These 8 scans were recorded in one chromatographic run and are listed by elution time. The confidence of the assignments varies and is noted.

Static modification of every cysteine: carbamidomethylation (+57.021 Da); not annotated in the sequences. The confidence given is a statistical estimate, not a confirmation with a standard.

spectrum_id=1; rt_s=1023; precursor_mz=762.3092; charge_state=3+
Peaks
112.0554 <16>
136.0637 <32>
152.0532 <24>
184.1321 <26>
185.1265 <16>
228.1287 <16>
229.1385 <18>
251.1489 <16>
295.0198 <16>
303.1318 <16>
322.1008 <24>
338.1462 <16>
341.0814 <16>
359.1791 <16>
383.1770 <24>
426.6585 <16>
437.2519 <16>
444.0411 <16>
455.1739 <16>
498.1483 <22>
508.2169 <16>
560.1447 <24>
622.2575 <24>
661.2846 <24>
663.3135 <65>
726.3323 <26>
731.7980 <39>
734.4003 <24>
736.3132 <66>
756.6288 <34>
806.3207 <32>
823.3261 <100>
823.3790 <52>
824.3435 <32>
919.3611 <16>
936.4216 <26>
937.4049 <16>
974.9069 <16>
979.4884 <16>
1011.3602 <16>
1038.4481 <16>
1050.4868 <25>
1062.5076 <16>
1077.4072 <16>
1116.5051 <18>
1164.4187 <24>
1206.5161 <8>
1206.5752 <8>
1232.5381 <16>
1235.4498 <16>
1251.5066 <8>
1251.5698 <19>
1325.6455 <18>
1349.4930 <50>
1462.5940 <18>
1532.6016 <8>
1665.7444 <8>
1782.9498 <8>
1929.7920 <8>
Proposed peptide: ASSGIEAHS(ph)DEANISNNMSDR (prob. 75%); AS(ph)SGIEAHSDEANISNNMSDR (prob. 15%); ASS(ph)GIEAHSDEANISNNMSDR (prob. 10%)
Annotation for the first candidate: 303.1318 -> b(4), 338.1462 -> int(EAH), 359.1791 -> y(3)-H2O, 508.2169 -> y(4), 622.2575 -> y(5), 726.3323 -> b(15)-H3PO4(2+), 731.7980 -> b(14)(2+), 736.3132 -> y(6), 756.6288 -> parent-NH3(3+), 806.3207 -> y(7)-NH3, 823.3261 -> y(7), 824.3435 -> y(7) isotope, 919.3611 -> y(8)-NH3, 936.4216 -> y(8), 937.4049 -> b(10)-H3PO4, 1050.4868 -> y(9), 1164.4187 -> b(11), 1232.5381 -> y(11)-H2O, 1235.4498 -> b(12), 1251.5066 -> b(13)-H3PO4, 1349.4930 -> b(13), 1462.5940 -> b(14), 1532.6016 -> y(13)

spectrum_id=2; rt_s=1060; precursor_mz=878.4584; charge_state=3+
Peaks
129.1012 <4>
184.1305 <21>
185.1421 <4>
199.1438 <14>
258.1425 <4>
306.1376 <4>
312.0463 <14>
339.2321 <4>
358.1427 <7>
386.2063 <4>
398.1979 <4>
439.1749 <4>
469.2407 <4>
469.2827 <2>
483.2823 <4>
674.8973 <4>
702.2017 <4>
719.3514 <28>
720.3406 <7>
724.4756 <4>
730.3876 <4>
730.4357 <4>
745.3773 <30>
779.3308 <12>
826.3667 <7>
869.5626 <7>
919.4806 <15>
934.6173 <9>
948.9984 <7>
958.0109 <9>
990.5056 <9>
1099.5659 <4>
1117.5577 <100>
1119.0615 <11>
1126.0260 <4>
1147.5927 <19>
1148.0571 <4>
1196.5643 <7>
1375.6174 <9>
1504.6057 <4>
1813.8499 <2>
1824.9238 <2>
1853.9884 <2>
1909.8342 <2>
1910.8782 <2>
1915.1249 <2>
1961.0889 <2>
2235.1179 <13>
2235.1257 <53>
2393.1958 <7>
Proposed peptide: LKPVGTKPIPETSGS(ph)AATVPESSTAK (prob. 70%); LKPVGTKPIPETS(ph)GSAATVPESSTAK (prob. 10%); LKPVGTKPIPET(ph)SGSAATVPESSTAK (prob. 5%)
Annotation for the first candidate: 129.1012 -> y(1)-H2O, 258.1425 -> int(VGT), 339.2321 -> b(3), 674.8973 -> b(13)(2+), 719.3514 -> y(7), 724.4756 -> b(7), 919.4806 -> y(9), 934.6173 -> b(9), 948.9984 -> b(19)-H2O(2+), 958.0109 -> b(19)(2+), 990.5056 -> y(10), 1147.5927 -> y(24)-H3PO4(2+), 1148.0571 -> y(23)(2+), 1196.5643 -> y(24)(2+), 1375.6174 -> y(15)-H3PO4, 1909.8342 -> y(19)

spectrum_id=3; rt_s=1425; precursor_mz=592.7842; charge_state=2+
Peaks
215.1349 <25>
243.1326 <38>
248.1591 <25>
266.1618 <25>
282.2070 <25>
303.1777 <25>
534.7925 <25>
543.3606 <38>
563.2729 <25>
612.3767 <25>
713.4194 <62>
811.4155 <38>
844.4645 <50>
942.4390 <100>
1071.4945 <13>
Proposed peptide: IEMTS(ph)PVVTK (prob. 98%)
Annotation: 215.1349 -> a(2), 243.1326 -> b(2), 248.1591 -> y(2), 543.3606 -> y(5), 612.3767 -> y(6)-H3PO4, 713.4194 -> y(7)-H3PO4, 811.4155 -> y(7), 844.4645 -> y(8)-H3PO4, 942.4390 -> y(8), 1071.4945 -> y(9)

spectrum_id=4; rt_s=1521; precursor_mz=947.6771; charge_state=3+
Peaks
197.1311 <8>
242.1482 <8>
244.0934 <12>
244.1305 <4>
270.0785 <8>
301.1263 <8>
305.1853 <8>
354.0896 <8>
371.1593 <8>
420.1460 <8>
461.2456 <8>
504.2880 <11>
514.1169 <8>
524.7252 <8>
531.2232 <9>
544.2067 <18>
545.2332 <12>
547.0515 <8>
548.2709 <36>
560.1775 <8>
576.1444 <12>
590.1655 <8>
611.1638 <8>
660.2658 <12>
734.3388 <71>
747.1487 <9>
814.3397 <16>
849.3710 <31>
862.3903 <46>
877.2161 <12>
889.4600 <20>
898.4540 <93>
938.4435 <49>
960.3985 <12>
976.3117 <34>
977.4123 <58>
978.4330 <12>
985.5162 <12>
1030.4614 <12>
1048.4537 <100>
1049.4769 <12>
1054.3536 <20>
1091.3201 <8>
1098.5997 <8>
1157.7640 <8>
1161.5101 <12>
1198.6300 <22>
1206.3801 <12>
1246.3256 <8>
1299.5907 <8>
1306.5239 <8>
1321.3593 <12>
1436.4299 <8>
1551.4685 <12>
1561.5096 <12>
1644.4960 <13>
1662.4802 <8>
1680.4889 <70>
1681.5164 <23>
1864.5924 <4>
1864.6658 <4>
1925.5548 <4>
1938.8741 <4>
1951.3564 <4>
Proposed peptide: DGDEDDDDVDDDDDEIADGAGENEASK (prob. 99%)
Annotation: 244.0934 -> int(EN), 270.0785 -> b(3)-H2O, 305.1853 -> y(3), 524.7252 -> y(11)(2+), 531.2232 -> y(5)-NH3, 548.2709 -> y(5), 660.2658 -> y(6)-NH3, 734.3388 -> y(7), 862.3903 -> y(9), 877.2161 -> b(8), 960.3985 -> y(10)-NH3, 976.3117 -> b(9), 977.4123 -> y(10), 1030.4614 -> y(11)-H2O, 1048.4537 -> y(11), 1091.3201 -> b(10), 1161.5101 -> y(12), 1206.3801 -> b(11), 1321.3593 -> b(12), 1436.4299 -> b(13), 1551.4685 -> b(14), 1662.4802 -> b(15)-H2O, 1680.4889 -> b(15), 1681.5164 -> b(15) isotope, 1864.5924 -> b(17)

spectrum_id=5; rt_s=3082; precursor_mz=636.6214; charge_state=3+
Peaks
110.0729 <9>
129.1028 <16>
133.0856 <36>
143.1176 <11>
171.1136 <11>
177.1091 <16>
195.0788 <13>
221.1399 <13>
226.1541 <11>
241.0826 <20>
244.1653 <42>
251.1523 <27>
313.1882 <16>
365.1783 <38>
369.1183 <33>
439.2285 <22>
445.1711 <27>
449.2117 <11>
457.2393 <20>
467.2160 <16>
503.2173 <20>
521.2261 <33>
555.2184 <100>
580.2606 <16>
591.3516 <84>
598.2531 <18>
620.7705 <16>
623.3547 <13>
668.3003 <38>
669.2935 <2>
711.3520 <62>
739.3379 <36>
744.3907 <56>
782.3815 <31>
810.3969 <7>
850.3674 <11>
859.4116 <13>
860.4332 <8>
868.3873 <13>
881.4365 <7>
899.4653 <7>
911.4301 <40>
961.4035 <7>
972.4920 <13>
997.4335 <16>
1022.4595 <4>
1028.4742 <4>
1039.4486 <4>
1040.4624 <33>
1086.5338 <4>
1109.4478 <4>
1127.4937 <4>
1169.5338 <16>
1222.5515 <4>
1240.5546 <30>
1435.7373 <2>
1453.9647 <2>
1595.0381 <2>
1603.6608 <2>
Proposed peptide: LHSEMIAEEEAIGSS(ph)PK (prob. 95%)
Annotation: 110.0729 -> immonium H, 129.1028 -> y(1)-H2O, 143.1176 -> int(IG-CO), 171.1136 -> int(IG), 226.1541 -> y(2)-H2O, 241.0826 -> y(4)-NH3(2+), 244.1653 -> y(2), 251.1523 -> b(2), 313.1882 -> y(3)-H3PO4, 439.2285 -> a(4), 449.2117 -> b(4)-H2O, 457.2393 -> y(5)-H3PO4, 467.2160 -> b(4), 555.2184 -> y(5), 580.2606 -> b(5)-H2O, 598.2531 -> b(5), 620.7705 -> b(11)(2+), 668.3003 -> y(6), 669.2935 -> y(6) isotope, 711.3520 -> b(6), 739.3379 -> y(7), 782.3815 -> b(7), 850.3674 -> y(8)-H2O, 868.3873 -> y(8), 899.4653 -> y(9)-H3PO4, 911.4301 -> b(8), 997.4335 -> y(9), 1022.4595 -> b(9)-H2O, 1028.4742 -> y(10)-H3PO4, 1040.4624 -> b(9), 1109.4478 -> y(10)-NH3, 1169.5338 -> b(10), 1222.5515 -> b(11)-H2O, 1240.5546 -> b(11)

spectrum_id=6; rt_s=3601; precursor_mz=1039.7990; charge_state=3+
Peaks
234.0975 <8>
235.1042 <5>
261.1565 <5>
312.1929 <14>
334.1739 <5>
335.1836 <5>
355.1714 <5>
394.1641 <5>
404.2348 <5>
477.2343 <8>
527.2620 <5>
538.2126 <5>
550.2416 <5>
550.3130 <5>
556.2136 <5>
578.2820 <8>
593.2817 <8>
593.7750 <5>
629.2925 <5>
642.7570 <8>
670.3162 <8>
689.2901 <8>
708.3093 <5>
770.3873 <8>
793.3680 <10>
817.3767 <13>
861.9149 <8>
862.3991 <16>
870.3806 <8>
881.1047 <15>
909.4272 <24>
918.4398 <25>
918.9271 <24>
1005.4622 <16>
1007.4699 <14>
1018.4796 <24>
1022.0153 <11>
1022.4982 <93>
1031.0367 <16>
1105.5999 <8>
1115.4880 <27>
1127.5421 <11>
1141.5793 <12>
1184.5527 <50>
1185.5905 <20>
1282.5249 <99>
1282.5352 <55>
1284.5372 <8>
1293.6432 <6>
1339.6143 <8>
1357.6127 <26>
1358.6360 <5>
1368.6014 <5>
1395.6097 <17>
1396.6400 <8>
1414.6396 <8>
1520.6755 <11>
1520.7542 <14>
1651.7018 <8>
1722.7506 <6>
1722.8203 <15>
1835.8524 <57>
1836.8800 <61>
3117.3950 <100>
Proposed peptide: TVDDGIHELFTEYMALPS(ph)PQNTTSEGGK (prob. 90%)
Annotation: 261.1565 -> y(3), 394.1641 -> int(TEY), 477.2343 -> y(5), 527.2620 -> int(HELF), 578.2820 -> y(6), 629.2925 -> int(PQNTTS), 670.3162 -> b(12)-H2O(2+), 689.2901 -> y(13)-H2O(2+), 793.3680 -> y(8), 817.3767 -> b(14)-H2O(2+), 861.9149 -> b(15)(2+), 909.4272 -> b(16)-H2O(2+), 918.4398 -> b(16)(2+), 918.9271 -> b(16)(2+) isotope, 1018.4796 -> y(10), 1127.5421 -> b(10), 1141.5793 -> y(21)-H3PO4(2+), 1184.5527 -> y(12)-H3PO4, 1282.5352 -> y(12), 1339.6143 -> b(12)-H2O, 1357.6127 -> b(12), 1358.6360 -> b(12) isotope, 1395.6097 -> y(13), 1520.6755 -> b(13), 1651.7018 -> b(14), 1722.7506 -> b(15), 1835.8524 -> b(16), 1836.8800 -> b(16) isotope, 3117.3950 -> parent

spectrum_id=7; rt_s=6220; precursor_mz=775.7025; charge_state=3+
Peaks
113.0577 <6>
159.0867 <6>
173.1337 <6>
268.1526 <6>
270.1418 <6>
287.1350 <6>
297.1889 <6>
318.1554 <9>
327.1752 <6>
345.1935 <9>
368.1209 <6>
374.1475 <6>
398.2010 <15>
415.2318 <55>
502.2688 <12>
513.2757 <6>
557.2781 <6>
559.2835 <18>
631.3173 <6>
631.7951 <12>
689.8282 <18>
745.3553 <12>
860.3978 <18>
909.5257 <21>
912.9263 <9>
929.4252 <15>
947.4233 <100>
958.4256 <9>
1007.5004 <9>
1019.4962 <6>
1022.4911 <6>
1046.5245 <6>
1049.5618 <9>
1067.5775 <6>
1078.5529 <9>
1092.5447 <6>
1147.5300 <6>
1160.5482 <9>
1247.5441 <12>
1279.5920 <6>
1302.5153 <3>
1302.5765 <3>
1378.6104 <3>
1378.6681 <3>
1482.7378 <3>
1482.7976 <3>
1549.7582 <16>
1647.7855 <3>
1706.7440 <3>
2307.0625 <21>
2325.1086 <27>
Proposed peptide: S(ph)LSFKPAPVASNVSDWGSPNGK (prob. 70%); SLS(ph)FKPAPVASNVSDWGSPNGK (prob. 30%)
Annotation for the first candidate: 270.1418 -> b(3)-H3PO4, 297.1889 -> int(KPA), 368.1209 -> b(3), 398.2010 -> y(4)-NH3, 415.2318 -> y(4), 502.2688 -> y(5), 559.2835 -> y(6), 631.3173 -> b(12)-H2O(2+), 631.7951 -> b(12)-NH3(2+), 689.8282 -> b(13)(2+), 745.3553 -> y(7), 860.3978 -> y(8), 909.5257 -> b(9)-H3PO4, 929.4252 -> y(9)-H2O, 947.4233 -> y(9), 1007.5004 -> b(9), 1046.5245 -> y(10), 1067.5775 -> b(11)-H3PO4, 1078.5529 -> b(10), 1147.5300 -> b(11)-H2O, 1160.5482 -> y(11), 1247.5441 -> y(12), 1279.5920 -> b(12), 1378.6681 -> b(13), 1482.7378 -> b(15)-H3PO4, 2325.1086 -> parent

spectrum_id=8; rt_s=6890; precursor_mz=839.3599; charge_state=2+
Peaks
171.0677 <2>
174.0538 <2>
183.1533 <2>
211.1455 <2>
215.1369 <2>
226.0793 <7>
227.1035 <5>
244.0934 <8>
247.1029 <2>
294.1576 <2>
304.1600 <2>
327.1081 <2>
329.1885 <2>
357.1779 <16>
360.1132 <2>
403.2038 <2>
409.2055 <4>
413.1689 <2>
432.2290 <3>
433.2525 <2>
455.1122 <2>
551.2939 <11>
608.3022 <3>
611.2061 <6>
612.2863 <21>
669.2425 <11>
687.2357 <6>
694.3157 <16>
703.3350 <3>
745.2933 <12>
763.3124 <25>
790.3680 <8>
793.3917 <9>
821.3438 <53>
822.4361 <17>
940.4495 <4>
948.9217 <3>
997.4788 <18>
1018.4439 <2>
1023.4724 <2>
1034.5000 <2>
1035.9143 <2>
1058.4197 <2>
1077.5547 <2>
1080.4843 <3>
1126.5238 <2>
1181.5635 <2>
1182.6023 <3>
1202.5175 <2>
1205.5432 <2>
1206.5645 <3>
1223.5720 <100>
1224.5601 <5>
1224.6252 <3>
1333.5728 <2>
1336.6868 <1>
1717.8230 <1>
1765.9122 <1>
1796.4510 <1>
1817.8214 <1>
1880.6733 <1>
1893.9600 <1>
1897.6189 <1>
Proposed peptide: SSS(ph)IPEGFVFDEQR (prob. 40%); S(ph)SSIPEGFVFDEQR (prob. 35%); SS(ph)SIPEGFVFDEQR (prob. 25%)
Annotation for the first candidate: 183.1533 -> int(IP-CO), 211.1455 -> int(IP), 227.1035 -> int(PE), 244.0934 -> b(3)-H3PO4, 357.1779 -> b(4)-H3PO4, 432.2290 -> y(3), 612.2863 -> y(10)(2+), 694.3157 -> y(5), 703.3350 -> y(12)-H3PO4(2+), 790.3680 -> parent-H3PO4(2+), 793.3917 -> y(6), 940.4495 -> y(7), 997.4788 -> y(8), 1126.5238 -> y(9), 1205.5432 -> y(10)-H2O, 1206.5645 -> y(10)-NH3, 1223.5720 -> y(10), 1224.5601 -> y(10) isotope, 1336.6868 -> y(11)

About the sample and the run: The origin of the sample is Arabidopsis thaliana. Proteins were subjected to digestion with trypsin. Acquisition instrument: TripleTOF 5600.